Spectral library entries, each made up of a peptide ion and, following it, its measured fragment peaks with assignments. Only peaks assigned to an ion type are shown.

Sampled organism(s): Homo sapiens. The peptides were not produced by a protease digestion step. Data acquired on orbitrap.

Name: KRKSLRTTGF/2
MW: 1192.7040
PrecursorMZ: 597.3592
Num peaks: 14
120.081 1 imm. F
166.086 1 y1+
223.108 1 y2+
268.177 2 b2-NH3+
506.306 1 b9-NH3++
514.820 1 b9++
588.352 2 prec-H2O++
769.515 2 b6+
781.421 4 y7+
909.514 9 y8+
954.586 1 b8-NH3+
1048.589 4 y9-NH3+
1065.616 3 y9+
1193.710 100 prec+
ID confidence: 99%

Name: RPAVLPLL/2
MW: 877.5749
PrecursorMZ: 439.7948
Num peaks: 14
132.102 12 y1+
183.149 10 internal-LP-CO
211.144 7 internal-LP
245.186 2 y2+
269.179 1 b5++
325.198 2 b3+
342.239 3 y3+
396.271 5 a4+
424.267 23 b4+
509.356 33 a5+
537.351 100 b5+
634.404 2 b6+
719.493 35 a7+
747.487 12 b7+
ID confidence: 98%